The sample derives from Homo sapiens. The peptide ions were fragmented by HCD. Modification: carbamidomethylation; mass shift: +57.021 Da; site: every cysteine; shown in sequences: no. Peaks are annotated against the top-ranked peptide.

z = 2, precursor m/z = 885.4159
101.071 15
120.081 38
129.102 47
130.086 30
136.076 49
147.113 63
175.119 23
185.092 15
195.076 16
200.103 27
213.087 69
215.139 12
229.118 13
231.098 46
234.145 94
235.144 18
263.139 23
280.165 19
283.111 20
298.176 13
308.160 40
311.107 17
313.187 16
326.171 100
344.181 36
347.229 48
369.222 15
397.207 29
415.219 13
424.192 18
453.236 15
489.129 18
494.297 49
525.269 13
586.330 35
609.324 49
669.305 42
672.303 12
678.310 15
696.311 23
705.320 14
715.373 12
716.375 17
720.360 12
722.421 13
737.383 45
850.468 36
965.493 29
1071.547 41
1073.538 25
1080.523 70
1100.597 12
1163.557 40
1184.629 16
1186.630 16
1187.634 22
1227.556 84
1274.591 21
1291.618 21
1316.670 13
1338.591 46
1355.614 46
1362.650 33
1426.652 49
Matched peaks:
- y1 +K, 147.113
- y2 +S, 234.145
- y3 +L, 347.229
- y4 +F, 494.297
- y5 +D, 609.324
- y6 +Q, 737.383
- y7 +L, 850.468
- y8 +D, 965.493
- y9 +D, 1080.523
- y10 +M[Oxidation], 1227.556
- y11 +Q, 1355.614
- y11(2+), 678.310
- y12 +A, 1426.652
- b2 +ET, 231.098
- b3 +L, 344.181
- b4 +A, 415.219
- y1-H2O, 129.102
- y1-NH3, 130.086
- y6-NH3, 720.360
- y10-CH4SO, 1163.557
- y11-CH4SO, 1291.618
- y11-NH3, 1338.591
- y11-H2O(2+), 669.305
- y12-CH4SO, 1362.650
- y12-NH3(2+), 705.320
- b2-H2O, 213.087
- b3-H2O, 326.171
- b4-H2O, 397.207
- b5-H2O, 525.269
- b6-H2O, 672.303
- int AQ, 200.103
- int TL, 215.139
- int DL, 229.118
- int LAQ, 313.187
- imm(Q), 101.071
- imm(F), 120.081
Sequence: ETLAQM[Oxidation]DDLQDFLSK [firm]
Formula: C75H120N18O29S | Share of listed intensity explained: 71%